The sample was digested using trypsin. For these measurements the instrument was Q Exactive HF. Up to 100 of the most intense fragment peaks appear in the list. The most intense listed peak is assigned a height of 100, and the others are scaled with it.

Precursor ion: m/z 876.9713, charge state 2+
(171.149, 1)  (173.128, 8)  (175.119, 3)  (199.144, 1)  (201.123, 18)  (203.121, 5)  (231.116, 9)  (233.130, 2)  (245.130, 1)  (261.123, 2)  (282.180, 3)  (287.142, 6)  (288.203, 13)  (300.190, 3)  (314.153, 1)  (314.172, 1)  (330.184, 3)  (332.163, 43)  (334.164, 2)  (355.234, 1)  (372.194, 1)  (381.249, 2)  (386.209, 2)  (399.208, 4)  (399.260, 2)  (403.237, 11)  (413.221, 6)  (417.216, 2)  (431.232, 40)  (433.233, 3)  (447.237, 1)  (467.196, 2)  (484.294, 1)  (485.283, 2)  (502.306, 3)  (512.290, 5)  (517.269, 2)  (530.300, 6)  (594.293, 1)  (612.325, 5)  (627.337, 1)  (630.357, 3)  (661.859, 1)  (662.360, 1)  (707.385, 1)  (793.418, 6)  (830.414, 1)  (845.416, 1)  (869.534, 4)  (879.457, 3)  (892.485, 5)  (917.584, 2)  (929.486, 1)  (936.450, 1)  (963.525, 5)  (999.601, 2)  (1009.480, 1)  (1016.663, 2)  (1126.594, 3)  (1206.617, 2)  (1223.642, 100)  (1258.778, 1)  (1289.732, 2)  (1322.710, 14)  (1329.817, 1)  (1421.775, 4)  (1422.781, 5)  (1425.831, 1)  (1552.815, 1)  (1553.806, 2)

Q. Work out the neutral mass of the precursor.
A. (m/z − 1.00728) × 2 = 1751.928 Da.

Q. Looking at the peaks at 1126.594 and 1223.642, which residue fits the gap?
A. That is a gap of 97.048, so it matches proline (P) (residue mass 97.053).

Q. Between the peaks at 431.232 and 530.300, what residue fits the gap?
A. Difference 99.068, in line with valine (V) (residue mass 99.068).

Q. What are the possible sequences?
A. SIMVVPYAVYLNDIR
Confidence in the match: confident

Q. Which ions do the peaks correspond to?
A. internal VV-CO at 171.15, a2 at 173.13, y1 at 175.12, internal VV at 199.14, b2 at 201.12, internal MV-CO at 203.12, internal MV at 231.12, internal PY-CO at 233.13, internal IM at 245.13, internal PY at 261.12, y2 at 288.20, b3-H2O at 314.15, internal MVV at 330.18, b3 at 332.16, a4 at 403.24, b4-H2O at 413.22, b4 at 431.23, a5 at 502.31, b5-H2O at 512.29, y4 at 517.27, b5 at 530.30, internal PYAVY at 594.29, y10++ at 612.33, y5 at 630.36, y11++ at 661.86, y11++ M+1 at 662.36, y6 at 793.42, y7 at 892.49, y8 at 963.53, y9 at 1126.59, y10-NH3 at 1206.62, y10 at 1223.64, y11 at 1322.71, y12 at 1421.78, y12 M+1 at 1422.78, y13 at 1552.82, y13 M+1 at 1553.81

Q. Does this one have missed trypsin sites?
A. No missed sites.

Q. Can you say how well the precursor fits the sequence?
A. The calculated m/z is 876.9713, so the error is 0.0 ppm.

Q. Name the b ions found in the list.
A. b2, b3, b4 and b5.

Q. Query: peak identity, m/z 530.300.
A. The peak at m/z 530.300 comes from b5, that is, the first 5 residues (SIMVV), charge 1+.